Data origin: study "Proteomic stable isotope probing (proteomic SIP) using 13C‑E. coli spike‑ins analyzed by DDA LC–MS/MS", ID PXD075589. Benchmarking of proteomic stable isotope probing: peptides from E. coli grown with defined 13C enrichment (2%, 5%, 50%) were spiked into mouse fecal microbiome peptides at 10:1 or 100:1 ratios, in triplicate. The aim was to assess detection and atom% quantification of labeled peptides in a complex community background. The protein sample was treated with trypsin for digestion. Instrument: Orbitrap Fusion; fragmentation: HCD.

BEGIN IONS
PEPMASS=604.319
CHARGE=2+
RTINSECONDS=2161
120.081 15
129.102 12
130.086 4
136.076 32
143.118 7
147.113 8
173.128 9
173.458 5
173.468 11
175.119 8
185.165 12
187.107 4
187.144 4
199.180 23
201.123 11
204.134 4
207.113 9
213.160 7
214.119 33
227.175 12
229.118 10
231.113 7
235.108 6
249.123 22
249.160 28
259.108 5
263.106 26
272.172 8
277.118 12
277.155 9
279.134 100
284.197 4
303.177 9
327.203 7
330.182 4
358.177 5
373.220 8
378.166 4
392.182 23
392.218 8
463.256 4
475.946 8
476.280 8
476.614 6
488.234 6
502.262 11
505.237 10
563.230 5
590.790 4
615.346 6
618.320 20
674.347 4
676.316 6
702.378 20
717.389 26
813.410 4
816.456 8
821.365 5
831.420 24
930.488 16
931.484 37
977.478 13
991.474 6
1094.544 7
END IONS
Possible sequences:
#1 IYDVVISDGAR, confident, 99%
PTMs: none; Monoisotopic mass: 1206.6245 Da; Intensity explained: 28%; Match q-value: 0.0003; Neutral mass: 1206.623 Da; Residues whose order the peaks leave open: S7-D8, G9-A10
Peak assignments: 931.484 = y9 | 136.076 = immonium Y | 249.160 = a2 | 717.389 = y7 | 392.182 = b3 | 618.320 = y6 | 505.237 = y5 | 277.155 = b2 | 303.177 = y3 | 816.456 = y8 | 175.119 = y1 | 1094.544 = y10 | 378.166 = internal YDV